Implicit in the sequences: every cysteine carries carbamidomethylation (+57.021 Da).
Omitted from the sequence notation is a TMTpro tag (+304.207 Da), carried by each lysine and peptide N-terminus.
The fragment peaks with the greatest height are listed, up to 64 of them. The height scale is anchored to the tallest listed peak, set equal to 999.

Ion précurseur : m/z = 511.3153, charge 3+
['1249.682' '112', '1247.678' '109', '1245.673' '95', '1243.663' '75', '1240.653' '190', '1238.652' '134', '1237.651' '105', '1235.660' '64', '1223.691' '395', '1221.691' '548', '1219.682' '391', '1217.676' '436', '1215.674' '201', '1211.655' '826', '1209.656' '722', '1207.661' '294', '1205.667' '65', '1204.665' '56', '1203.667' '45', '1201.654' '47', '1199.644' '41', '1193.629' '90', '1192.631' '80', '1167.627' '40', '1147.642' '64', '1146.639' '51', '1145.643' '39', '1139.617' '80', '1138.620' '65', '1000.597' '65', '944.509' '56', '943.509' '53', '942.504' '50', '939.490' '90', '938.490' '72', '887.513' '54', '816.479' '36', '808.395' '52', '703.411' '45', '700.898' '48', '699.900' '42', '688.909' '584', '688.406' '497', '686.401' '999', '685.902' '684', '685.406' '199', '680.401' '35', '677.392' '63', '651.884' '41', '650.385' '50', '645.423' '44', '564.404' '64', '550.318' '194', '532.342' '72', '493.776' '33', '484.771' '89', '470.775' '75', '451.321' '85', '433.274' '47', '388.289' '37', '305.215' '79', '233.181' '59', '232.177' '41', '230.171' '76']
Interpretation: GAVIATELK with a sodium ion in place of a proton (+21.982 Da) (unlocalised)
Estimated probability: 0.40
Could also be: another sequence or form - 0.60
Observed mass: 1530.924 Da
Assignments: y1 +K = 451.32, y2 +L = 564.40, y4 +TE[Cation:Na] = 816.48, y5 +A = 887.51, y6 +I = 1000.60, b2 +GA = 433.27, b3 +V = 532.34, b4 +I = 645.42, cleaved tag = 305.22

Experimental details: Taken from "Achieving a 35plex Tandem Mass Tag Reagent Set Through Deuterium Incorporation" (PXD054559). The sample is from Homo sapiens. Recorded for this sample: material: cells. The digest was prepared with trypsin. Ions fragmented via HCD.